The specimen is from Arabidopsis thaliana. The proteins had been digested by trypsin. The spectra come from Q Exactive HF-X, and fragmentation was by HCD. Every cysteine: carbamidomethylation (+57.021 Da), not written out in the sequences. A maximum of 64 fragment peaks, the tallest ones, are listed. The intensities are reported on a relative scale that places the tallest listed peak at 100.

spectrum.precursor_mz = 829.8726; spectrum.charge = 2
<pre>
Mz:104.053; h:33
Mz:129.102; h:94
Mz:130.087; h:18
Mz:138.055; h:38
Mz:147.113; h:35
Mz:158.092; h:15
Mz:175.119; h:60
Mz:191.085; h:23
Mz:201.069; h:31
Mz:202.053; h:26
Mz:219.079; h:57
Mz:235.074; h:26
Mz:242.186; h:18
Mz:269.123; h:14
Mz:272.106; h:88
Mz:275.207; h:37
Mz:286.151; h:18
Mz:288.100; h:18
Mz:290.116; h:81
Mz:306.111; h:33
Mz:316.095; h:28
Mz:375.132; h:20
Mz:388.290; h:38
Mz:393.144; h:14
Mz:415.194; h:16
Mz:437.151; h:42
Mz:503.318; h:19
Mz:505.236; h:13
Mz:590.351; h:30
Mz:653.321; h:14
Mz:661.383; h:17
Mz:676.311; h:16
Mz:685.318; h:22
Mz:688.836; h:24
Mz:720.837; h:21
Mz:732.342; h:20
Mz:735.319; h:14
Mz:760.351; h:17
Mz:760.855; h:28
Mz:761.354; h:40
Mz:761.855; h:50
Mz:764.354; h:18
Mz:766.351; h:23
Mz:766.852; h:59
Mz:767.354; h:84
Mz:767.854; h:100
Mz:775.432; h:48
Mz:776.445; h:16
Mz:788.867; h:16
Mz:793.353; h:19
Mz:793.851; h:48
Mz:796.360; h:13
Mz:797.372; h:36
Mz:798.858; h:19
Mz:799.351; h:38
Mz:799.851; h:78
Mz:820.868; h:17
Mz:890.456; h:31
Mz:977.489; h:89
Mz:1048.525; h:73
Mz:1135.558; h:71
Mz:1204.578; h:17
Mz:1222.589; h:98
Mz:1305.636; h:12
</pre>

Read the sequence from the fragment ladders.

Neutral precursor mass: 1657.731 Da, from m/z 829.8726 at charge 2+.

y ions in order from the C-terminus, measured from water plus a proton (19.018):
y1 147.113: +128.095 = K
y2 275.207: +128.094 = K
y3 388.290: +113.083 = L/I
y4 503.318: +115.028 = D
y5 590.351: +87.033 = S
y6 661.383: +71.032 = A
y7 775.432: +114.049 = N
y8 890.456: +115.024 = D
y9 977.489: +87.033 = S
y10 1048.525: +71.036 = A
y11 1135.558: +87.033 = S
y12 1222.589: +87.031 = S
Beyond the last y ion, up to the whole peptide (MH+): 436.15 = a gap, left open

With a proton (1.007) as the starting point, the b ladder from the N-terminus reads:
b2 219.079: +218.072 = a gap that may be A + M(+15.99), or M + S (this step gives no order)
b3 290.116: +71.037 = A
b4 437.151: +147.035 = M(+15.99)

So far the sequence reads <gap 218.072>AM[Oxidation]SSASDNASDLKK, with masses in place of the unread parts. L is written for L/I.

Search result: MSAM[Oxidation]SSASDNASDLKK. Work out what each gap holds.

218.072: MS, 218.073 by calculation
Peptide mass: 1657.729 Da (calculated).

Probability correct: 0.99
Fragment annotation: 104.053 imm. M, 129.102 y1-18, 130.087 y1-17, 147.113 y1, 191.085 a2, 201.069 b2-18, 219.079 b2, 235.074 internal M[Oxidation]S, 242.186 internal LK, 272.106 b3-18, 275.207 y2, 288.100 internal SAM[Oxidation]-18, 290.116 b3, 306.111 internal SAM[Oxidation], 388.290 y3, 393.144 internal SAM[Oxidation]S, 437.151 b4, 503.318 y4, 590.351 y5, 653.321 y13-64^2, 661.383 y6, 676.311 y13-18^2, 685.318 y13^2, 688.836 y14-64^2, 720.837 y14^2, 764.354 y15^2, 775.432 y7, 820.868 prec-18^2, 890.456 y8, 977.489 y9, 1048.525 y10, 1135.558 y11, 1204.578 y12-18, 1222.589 y12